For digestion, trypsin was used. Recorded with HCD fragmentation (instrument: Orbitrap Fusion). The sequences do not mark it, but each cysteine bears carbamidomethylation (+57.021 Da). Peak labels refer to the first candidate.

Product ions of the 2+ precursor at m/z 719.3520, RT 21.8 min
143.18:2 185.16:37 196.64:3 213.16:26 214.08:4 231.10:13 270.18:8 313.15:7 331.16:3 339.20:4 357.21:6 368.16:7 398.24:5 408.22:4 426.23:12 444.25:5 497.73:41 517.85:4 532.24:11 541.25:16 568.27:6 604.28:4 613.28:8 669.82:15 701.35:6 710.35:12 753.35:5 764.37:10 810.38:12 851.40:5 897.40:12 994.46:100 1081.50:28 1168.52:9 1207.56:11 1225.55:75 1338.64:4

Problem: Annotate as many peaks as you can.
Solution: 231.10 y2 +PD | 368.16 y3 +H | 568.27 y5 +SI | 753.35 y7 +GQ | 810.38 y8 +G | 897.40 y9 +S | 994.46 y10 +P | 497.73 y10^2+ | 1081.50 y11 +S | 541.25 y11^2+ | 1168.52 y12 +S | 1225.55 y13 +G | 613.28 y13^2+ | 1338.64 y14 +I | 669.82 y14^2+ | 213.16 b2 +VI | 270.18 b3 +G | 357.21 b4 +S | 444.25 b5 +S | 532.24 y11-H2O^2+ | 604.28 y13-H2O^2+ | 339.20 b4-H2O | 426.23 b5-H2O | 185.16 a2 | 710.35 p-H2O^2+

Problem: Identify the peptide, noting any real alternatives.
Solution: VIGSSPSGGQSIHPD [almost certain, 99%]

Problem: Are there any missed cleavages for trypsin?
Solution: No missed cleavages.

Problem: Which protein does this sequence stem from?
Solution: non-specific serine/threonine protein kinase (spk1, A0A0D8FWM5), residues 417 to 431.

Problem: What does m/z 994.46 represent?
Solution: m/z 994.46: y10, the last 10 residues (PSGGQSIHPD), charge 1+.